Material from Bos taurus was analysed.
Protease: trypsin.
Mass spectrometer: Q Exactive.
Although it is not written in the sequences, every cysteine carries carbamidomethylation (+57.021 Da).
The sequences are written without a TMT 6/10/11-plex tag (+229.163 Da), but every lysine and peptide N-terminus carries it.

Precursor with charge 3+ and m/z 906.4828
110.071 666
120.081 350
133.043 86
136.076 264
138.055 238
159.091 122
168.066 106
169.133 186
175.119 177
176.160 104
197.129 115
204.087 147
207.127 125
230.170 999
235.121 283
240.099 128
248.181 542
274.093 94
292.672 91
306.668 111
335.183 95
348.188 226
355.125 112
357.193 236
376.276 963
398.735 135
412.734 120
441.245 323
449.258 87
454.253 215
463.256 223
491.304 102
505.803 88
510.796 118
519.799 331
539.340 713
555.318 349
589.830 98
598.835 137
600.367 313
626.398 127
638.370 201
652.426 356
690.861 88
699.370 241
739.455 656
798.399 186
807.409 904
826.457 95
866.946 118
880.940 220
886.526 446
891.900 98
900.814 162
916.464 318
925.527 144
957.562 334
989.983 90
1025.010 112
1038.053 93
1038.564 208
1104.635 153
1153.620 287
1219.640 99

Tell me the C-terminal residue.
Lysine (K)

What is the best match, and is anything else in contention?
RVDSHTLASSNTDFAFSLYK
Probability correct: 99%

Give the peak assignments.
y1 = 376.28 | y2 = 539.34 | y3 = 652.43 | y4 = 739.46 | y5 = 886.53 | y6 = 957.56 | y7 = 1104.64 | b3 = 600.37 | b5(2+) = 412.73 | b6(2+) = 463.26 | b7(2+) = 519.80 | b8(2+) = 555.32 | b9(2+) = 598.84 | b11(2+) = 699.37 | b13(2+) = 807.41 | b14(2+) = 880.94 | b15(2+) = 916.46 | b6-18(2+) = 454.25 | b7-18(2+) = 510.80 | b9-18(2+) = 589.83 | b11-17(2+) = 690.86 | b13-18(2+) = 798.40 | b17-17(2+) = 1025.01 | prec-17(3+) = 900.81 | imm H = 110.07 | imm F = 120.08 | imm Y = 136.08 | tag ion = 230.17

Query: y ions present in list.
y1, y2, y3, y4, y5, y6 and y7.

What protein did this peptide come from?
Serpin A3-5 (SERPINA3-5, A2I7N1), residues 37 to 56; number of other genes with the same peptide: 1.

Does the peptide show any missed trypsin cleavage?
1, on the C-terminal side of R1.

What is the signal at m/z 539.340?
That peak, m/z 539.340, is y2: the last 2 residues (YK), charge 1+.